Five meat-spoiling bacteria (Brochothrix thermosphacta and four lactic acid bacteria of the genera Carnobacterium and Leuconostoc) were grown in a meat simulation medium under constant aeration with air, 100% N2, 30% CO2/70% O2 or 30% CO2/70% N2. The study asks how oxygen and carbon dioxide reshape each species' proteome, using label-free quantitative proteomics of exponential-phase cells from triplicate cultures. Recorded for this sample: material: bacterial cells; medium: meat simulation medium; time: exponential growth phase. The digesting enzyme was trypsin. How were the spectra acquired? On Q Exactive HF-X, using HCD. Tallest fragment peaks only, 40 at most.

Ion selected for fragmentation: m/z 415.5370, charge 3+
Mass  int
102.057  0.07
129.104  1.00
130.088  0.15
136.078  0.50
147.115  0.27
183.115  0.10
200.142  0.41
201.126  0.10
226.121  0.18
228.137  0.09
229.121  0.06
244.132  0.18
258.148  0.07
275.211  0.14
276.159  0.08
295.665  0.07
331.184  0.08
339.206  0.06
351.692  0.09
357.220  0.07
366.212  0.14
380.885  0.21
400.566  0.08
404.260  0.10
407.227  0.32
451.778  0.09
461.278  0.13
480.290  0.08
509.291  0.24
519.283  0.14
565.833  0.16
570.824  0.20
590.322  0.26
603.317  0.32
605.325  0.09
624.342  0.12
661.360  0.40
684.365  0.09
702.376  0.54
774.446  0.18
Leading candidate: VEDNYYADKK
Confidence in the match: very strong
Error: +13.7 ppm
Backbone bonds with an ion: 5 of 9
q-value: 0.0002
Protein match: Septation ring formation regulator EzrA (ezrA, A0AAW9JUH8)
Interpreted peaks: 102.057 = imm. E; 129.104 = y_1-H2O; 130.088 = y_1-NH3; 136.078 = imm. Y; 147.115 = y_1; 201.126 = a_2; 229.121 = b_2; 275.211 = y_2; 461.278 = y_4; 624.342 = y_5